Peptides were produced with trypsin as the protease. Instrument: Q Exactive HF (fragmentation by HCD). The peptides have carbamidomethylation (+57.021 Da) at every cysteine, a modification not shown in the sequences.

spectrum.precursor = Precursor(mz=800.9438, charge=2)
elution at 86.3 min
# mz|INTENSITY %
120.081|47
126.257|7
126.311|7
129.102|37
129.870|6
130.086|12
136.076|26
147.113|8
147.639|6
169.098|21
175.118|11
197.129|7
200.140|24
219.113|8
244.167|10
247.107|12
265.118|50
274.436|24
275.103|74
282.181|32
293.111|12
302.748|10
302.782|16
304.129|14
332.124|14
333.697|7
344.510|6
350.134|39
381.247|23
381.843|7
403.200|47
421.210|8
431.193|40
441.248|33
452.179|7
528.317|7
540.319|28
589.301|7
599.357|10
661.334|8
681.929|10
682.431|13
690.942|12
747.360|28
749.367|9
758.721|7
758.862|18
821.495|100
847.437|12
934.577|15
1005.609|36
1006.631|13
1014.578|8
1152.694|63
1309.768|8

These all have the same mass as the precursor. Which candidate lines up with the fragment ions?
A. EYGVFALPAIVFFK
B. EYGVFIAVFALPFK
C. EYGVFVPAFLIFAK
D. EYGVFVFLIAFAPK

The peptide is EYGVFALPAIVFFK (A). Series b and y, matched ions: 9 for A, 6 for B, 5 for C and 6 for D.

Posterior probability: 99%
Fragment assignments:
m/z 147.113: y1 +K
m/z 441.248: y3 +FF
m/z 540.319: y4 +V
m/z 821.495: y7 +PAI
m/z 934.577: y8 +L
m/z 1005.609: y9 +A
m/z 1152.694: y10 +F
m/z 293.111: b2 +EY
m/z 350.134: b3 +G
m/z 129.102: y1-18
m/z 130.086: y1-17
m/z 275.103: b2-18
m/z 332.124: b3-18
m/z 431.193: b4-18
m/z 265.118: a2
m/z 169.098: internal PA
m/z 219.113: internal FA
m/z 282.181: internal ALP
m/z 381.247: internal PAIV
m/z 528.317: internal PAIVF
m/z 120.081: Imm-F
m/z 136.076: Imm-Y